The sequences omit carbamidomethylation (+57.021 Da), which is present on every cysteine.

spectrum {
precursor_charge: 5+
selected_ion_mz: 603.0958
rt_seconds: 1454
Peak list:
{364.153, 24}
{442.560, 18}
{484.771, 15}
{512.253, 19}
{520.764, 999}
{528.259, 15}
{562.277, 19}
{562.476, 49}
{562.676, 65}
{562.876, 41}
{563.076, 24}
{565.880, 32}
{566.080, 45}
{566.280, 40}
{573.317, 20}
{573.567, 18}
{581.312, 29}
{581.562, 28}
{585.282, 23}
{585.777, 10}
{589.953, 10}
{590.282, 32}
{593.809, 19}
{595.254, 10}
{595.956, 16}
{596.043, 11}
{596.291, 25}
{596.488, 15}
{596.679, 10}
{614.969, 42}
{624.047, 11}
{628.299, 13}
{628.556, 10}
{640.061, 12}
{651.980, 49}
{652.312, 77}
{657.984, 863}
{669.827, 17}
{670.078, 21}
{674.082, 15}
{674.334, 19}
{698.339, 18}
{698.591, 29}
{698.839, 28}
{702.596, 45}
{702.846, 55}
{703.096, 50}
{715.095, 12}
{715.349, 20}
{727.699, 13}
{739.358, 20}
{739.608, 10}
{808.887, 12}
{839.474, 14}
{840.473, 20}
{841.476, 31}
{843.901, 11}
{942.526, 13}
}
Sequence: RVAERAAGGGDERQEGGGGRRGAEELANW (confidence 60%) / other (confidence 40%)
Observed mass: 3010.443 Da
Peak identities: b11^2 at 520.764, y18^3 at 657.984, y17^3 at 614.969, b17^3 at 566.280, b12^2 at 585.282, y14^2 at 715.349, b11-NH3^2 at 512.253, b13^3 at 442.560, b15^3 at 528.259, y16^2 at 843.901

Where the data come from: Taxonomy: Chlamydomonas reinhardtii. Proteins were digested with chymotrypsin. Spectra were recorded on Orbitrap Fusion Lumos using CID fragmentation.